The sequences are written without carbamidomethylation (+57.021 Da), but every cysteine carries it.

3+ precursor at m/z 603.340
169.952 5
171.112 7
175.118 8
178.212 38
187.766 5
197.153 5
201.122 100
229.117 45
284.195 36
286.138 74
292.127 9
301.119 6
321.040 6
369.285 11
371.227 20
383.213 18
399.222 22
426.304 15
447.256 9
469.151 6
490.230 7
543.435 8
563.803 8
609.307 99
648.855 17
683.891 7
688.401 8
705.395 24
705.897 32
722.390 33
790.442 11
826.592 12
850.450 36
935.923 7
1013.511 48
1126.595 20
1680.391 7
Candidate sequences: {"DLGILGLLYQLPEHAR": 0.99}
Modifications: none | Precursor neutral mass: 1806.998 Da
Ion assignments: 201.122 a2; 609.307 y5; 286.138 b3; 1013.511 y8; 229.117 b2; 850.450 y7; 284.195 internal LGI; 722.390 y6; 705.897 y12(2+) M+1; 705.395 y12(2+); 399.222 b4; 1126.595 y9; 371.227 a4; 383.213 y3; 648.855 y11(2+); 790.442 y14(2+); 447.256 internal GLLY; 292.127 internal YQ; 175.118 y1; 563.803 y9(2+); 171.112 internal LG

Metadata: Origin (species): Mycolicibacterium smegmatis. Recorded for this sample: material: cells; genotype: ApeB-FLAG; treatment: anhydrotetracycline induction; dose: 10 ng/mL anhydrotetracycline; time: stationary phase (24 h); medium: Middlebrook 7H9 with 0.2% glycerol and 0.05% Tween 80; extract: anti-FLAG immunoprecipitation eluate. The digestion used trypsin. Note that the data were acquired on Orbitrap Fusion Lumos with HCD fragmentation.